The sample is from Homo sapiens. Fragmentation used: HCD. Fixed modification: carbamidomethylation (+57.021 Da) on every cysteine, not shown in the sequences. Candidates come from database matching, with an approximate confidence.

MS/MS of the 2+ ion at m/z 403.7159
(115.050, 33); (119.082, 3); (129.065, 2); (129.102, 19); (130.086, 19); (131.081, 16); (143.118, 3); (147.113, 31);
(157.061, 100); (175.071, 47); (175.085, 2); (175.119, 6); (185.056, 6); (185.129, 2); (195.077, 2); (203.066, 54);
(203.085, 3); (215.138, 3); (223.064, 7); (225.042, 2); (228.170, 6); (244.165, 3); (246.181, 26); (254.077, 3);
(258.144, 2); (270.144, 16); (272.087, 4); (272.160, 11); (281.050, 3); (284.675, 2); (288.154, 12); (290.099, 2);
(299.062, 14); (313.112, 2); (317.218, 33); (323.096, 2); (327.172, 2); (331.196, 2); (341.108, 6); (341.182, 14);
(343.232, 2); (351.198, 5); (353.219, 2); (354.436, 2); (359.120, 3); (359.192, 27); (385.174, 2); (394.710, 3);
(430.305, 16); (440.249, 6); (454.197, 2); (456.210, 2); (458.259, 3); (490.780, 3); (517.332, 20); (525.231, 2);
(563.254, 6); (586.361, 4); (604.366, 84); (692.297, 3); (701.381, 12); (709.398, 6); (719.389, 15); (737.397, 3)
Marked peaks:
mz,ion
147.113,y1+ +K
246.181,y2+ +V
317.218,y3+ +A
430.305,y4+ +I
517.332,y5+ +S
604.366,y6+ +S
719.389,y7+ +D
203.066,b2+ +SD
290.099,b3+ +S
129.102,y1-H2O+
130.086,y1-NH3+
228.170,y2-H2O+
586.361,y6-H2O+
701.381,y7-H2O+
351.198,y7-H2O++
185.056,b2-H2O+
272.087,b3-H2O+
359.120,b4-H2O+
175.071,a2+
394.710,precursor-H2O++
185.129,IA internal
270.144,SSI-H2O internal
272.160,SIA internal
288.154,SSI internal
359.192,SSIA internal
Top hit: SDSSIAVK, almost certain, 99%
Mods: none; Monoisotopic mass: 805.4181 Da; Explained intensity: 63%; Bond coverage: 7 of 7; Taxon: Homo sapiens; Precursor neutral mass: 805.417 Da; Order not shown by the fragments: none